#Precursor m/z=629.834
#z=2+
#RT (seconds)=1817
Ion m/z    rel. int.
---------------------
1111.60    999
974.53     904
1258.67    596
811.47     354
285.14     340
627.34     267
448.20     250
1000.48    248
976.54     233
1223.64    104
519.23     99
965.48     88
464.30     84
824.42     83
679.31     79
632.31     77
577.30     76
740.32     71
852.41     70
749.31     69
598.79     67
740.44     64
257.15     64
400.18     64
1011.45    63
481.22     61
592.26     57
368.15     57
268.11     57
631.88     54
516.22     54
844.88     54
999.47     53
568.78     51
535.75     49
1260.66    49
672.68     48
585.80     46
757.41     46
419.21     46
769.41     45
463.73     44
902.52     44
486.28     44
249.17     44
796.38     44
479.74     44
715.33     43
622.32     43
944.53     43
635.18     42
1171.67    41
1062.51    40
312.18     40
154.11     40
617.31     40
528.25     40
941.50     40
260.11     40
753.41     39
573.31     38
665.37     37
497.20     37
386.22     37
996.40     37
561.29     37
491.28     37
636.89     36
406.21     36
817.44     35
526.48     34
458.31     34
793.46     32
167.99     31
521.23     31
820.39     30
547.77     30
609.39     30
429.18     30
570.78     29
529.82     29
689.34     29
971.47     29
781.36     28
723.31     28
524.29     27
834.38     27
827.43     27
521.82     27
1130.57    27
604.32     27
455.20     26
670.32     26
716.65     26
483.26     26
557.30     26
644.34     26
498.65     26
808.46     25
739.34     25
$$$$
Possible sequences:
#1 FHYAIYGFLK - 0.99
Elemental formula: C65H87N13O13 | Theoretical neutral mass: 1257.6546 Da | Matched intensity: 51% | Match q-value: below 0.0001 | Species: Homo sapiens | Precursor neutral mass: 1257.653 Da
Peak labels:
y4+ 464.30
y5+ 627.34
y6+ 740.44
y7+ 811.47
y8+ 974.53
y9+ 1111.60
b2+ 285.14
b3+ 448.20
b4+ 519.23
b5+ 632.31
b7+ 852.41
b8+ 999.47
b7-H2O+ 834.38
b9-H2O++ 547.77
a8+ 971.47
prec+ 1258.67

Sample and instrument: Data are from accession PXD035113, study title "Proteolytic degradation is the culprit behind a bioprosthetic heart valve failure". The sample was obtained from Homo sapiens. The enzyme used for digestion was trypsin. Acquisition was done on maXis.